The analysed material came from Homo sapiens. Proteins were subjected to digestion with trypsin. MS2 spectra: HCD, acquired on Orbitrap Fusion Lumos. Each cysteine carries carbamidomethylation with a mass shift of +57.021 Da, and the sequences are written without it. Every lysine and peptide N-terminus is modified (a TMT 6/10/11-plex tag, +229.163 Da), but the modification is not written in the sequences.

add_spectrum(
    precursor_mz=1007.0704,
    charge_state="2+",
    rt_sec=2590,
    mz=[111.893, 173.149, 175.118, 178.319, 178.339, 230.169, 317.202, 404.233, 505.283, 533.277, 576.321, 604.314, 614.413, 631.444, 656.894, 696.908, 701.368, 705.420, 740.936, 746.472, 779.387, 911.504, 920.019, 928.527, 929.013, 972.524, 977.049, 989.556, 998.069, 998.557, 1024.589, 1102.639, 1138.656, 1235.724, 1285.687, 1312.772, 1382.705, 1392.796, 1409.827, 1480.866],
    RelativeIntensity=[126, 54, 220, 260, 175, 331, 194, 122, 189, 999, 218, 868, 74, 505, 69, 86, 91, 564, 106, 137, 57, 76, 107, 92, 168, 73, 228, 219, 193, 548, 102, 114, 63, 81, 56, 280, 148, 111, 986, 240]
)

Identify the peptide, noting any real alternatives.
SSEAPPLINEDVKR [secure]

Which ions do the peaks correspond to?
533.277 is b3+; 1409.827 is y10+; 604.314 is b4+; 705.420 is y10++; 998.557 is parent-NH3++; 631.444 is y3+; 230.169 is cleaved tag; 1312.772 is y9+; 1480.866 is y11+; 175.118 is y1+; 989.556 is y6+; 576.321 is a4+; 317.202 is b1+; 998.069 is parent-H2O++; 505.283 is a3+; 1382.705 is b11+; 746.472 is y4+; 404.233 is b2+; 1102.639 is y7+; 1392.796 is y10-NH3+; 920.019 is b13++; 740.936 is y11++; 1024.589 is b8+; 701.368 is b5+; 696.908 is y10-NH3++; 911.504 is b7+; 614.413 is y3-NH3+; 972.524 is y6-NH3+; 656.894 is y9++

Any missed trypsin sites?
1: after K13.

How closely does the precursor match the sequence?
m/z calculated: 1007.0727. Resulting error: -2.3 ppm.